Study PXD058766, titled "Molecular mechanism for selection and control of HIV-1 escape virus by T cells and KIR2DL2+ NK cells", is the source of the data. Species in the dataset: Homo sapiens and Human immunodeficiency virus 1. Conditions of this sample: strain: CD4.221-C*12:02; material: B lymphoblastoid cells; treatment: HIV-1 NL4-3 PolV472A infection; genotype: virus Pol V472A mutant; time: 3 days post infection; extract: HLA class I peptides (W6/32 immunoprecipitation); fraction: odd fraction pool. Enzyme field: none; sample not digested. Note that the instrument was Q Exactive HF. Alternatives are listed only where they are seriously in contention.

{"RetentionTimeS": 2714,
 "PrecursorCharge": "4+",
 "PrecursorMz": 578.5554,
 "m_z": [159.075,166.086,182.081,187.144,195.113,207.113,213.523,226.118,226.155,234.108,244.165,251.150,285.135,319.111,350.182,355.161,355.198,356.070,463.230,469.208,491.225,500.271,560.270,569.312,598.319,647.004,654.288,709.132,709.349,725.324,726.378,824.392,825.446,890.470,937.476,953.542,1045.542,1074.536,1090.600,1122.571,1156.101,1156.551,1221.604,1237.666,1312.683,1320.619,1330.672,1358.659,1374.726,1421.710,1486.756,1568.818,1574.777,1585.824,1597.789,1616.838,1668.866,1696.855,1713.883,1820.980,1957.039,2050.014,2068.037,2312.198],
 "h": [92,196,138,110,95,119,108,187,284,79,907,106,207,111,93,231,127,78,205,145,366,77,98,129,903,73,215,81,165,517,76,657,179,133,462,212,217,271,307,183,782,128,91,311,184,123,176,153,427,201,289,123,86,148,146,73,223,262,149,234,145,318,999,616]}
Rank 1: [Gln->pyro-Glu]-QELHYAVLHFHKVQPQEPK
Certainty: 0.99
Could also be: n/a
Calculated monoisotopic mass: 2310.1909 Da; Error: +0.7 ppm; Species: Homo sapiens; Precursor neutral mass: 2310.192 Da; Stretches of unproven order: Q1-H4, P15-Q16, P18-K19
Matched peaks:
ion	m/z
y2	244.165
y5	598.319
y6	726.378
y7	825.446
y8	953.542
y9	1090.600
y10	1237.666
y11	1374.726
y15	1820.980
b4	491.225
b5	654.288
b6	725.324
b7	824.392
b8	937.476
b9	1074.536
b10	1221.604
b11	1358.659
b12	1486.756
b13	1585.824
b14	1713.883
b16+++	647.004
b17	2068.037
y2-H2O	226.155
y3-H2O	355.198
y6-NH3	709.349
b14-NH3	1696.855
b17-H2O	2050.014
a4	463.230
a11	1330.672
parent++	1156.101
int QP	226.118
int LH	251.150
int HF	285.135
int PQE	355.161